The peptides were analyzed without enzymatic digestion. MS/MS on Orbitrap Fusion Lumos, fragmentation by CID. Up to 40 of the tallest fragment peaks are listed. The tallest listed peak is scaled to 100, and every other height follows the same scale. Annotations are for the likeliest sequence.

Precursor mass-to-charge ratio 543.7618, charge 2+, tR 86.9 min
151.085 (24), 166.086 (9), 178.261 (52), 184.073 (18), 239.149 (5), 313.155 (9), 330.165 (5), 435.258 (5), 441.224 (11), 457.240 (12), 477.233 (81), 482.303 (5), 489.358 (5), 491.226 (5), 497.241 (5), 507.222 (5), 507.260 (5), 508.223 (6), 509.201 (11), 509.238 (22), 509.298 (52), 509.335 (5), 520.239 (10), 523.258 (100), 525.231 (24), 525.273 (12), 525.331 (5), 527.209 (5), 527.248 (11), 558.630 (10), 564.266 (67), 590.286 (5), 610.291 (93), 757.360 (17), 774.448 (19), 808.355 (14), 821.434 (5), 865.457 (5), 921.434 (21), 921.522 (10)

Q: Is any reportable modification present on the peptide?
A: Yes, it has oxidation on M7.

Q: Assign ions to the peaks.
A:
- y1 +F, 166.086
- y4 +PM[+15.9949]L, 523.258
- y5 +S, 610.291
- y6 +F, 757.360
- b3 +SEI, 330.165
- b4 +F, 477.233
- b5 +S, 564.266
- b7 +PM[+15.9949], 808.355
- b8 +L, 921.434

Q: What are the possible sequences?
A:
- SEIFSPM[+15.9949]LF (confident)

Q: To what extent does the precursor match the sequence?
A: Referenced to the computed m/z of 543.7624, the error is -1.2 ppm.

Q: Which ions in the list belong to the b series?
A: b3, b4, b5, b7 and b8.